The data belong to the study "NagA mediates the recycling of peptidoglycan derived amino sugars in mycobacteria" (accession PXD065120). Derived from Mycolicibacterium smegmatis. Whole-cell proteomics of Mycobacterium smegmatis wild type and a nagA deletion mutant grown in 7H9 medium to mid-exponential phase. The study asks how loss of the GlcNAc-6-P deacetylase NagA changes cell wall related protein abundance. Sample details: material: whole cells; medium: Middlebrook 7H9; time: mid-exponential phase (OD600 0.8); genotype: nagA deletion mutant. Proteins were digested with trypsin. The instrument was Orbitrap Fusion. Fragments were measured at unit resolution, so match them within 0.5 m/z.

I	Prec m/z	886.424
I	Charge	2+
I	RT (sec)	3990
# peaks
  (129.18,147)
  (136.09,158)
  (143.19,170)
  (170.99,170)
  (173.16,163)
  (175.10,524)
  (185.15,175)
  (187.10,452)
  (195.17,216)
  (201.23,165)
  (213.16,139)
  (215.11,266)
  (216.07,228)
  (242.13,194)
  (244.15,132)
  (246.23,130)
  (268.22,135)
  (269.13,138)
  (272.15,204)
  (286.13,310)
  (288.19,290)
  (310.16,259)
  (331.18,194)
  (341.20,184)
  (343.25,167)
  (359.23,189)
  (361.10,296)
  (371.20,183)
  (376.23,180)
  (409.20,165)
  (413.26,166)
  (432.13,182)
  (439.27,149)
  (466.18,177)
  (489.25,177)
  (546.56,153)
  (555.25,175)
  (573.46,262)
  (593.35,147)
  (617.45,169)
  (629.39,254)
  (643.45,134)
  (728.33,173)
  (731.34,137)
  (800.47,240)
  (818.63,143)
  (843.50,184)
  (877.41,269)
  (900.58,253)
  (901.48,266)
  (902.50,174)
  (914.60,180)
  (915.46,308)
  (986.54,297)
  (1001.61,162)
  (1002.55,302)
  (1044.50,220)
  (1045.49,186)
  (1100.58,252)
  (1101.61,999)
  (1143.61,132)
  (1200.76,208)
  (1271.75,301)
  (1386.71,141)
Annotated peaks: y1 (175.10), y3 (361.10), y5 (573.46), y9 (1044.50), y10 (1143.61), b2 (195.17), b3 (310.16), b4 (409.20), b5 (466.18), b6 (629.39), b7 (728.33), b9 (914.60), b10 (1100.58), y2-H2O (272.15), y3-H2O (343.25), y5-H2O (555.25), p-H2O++ (877.41), imm. Y (136.09), y9 isotope (1045.49)
Likeliest peptide: HGDVGYVSVWVPDADR
Posterior probability: 99%
PTMs: none; Elemental formula: C79H114N22O25; Theoretical neutral mass: 1770.8325 Da; Explained intensity: 30%; Cleavages seen: 11 of 15; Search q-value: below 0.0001; Protein match: Glyoxalase family protein (MSMEG_1417, A0QSB2)